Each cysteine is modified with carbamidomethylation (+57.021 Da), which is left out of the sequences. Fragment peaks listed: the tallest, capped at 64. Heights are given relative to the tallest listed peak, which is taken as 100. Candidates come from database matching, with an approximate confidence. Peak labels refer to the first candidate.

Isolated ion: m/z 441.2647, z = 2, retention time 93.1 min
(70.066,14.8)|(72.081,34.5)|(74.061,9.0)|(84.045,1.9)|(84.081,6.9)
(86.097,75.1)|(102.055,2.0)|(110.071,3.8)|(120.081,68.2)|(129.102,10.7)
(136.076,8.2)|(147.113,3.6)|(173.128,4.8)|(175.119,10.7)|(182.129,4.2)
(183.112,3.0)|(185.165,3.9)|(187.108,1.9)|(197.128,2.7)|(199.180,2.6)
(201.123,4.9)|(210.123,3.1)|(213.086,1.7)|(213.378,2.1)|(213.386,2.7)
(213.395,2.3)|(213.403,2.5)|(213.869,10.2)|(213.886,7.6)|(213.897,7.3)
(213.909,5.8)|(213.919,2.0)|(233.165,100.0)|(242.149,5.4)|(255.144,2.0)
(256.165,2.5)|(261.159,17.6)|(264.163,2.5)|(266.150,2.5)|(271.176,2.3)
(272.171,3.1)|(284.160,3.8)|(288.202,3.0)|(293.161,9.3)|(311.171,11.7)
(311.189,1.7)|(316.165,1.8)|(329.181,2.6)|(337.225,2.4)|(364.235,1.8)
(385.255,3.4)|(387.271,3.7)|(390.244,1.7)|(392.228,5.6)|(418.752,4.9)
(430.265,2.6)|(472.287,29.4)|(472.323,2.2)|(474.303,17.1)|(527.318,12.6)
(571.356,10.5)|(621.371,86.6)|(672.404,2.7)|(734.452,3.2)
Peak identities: 175.119 -> y1 | 288.202 -> y2 | 387.271 -> y3 | 474.303 -> y4 | 621.371 -> y5 | 311.189 -> y5++ | 734.452 -> y6 | 261.159 -> b2 | 271.176 -> y2-NH3 | 233.165 -> a2 | 187.108 -> int(SV) | 72.081 -> immonium V | 86.097 -> immonium L/I | 120.081 -> immonium F
Putative peptide: FIFSVIR - firm
Modified residues: none | Calculated monoisotopic mass: 880.5171 Da | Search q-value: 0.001 | Protein: Vesicular-fusion protein SEC18 (CNAG_06600, J9VW35) | Location: 158-164 | Taxon: Cryptococcus neoformans | Observed mass: 880.515 Da

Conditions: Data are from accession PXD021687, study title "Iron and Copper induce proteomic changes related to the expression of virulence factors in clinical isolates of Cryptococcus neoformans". Species sampled: Cryptococcus neoformans VNI. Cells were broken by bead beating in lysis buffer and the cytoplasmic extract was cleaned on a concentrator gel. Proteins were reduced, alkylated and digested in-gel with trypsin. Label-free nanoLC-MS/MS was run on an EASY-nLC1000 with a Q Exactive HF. Conditions of this sample: strain: clinical isolate 2807 (VNI); material: cytoplasmic protein extract of yeast cells; medium: minimal medium. Proteins were proteolysed with trypsin. Acquisition instrument: Q Exactive HF.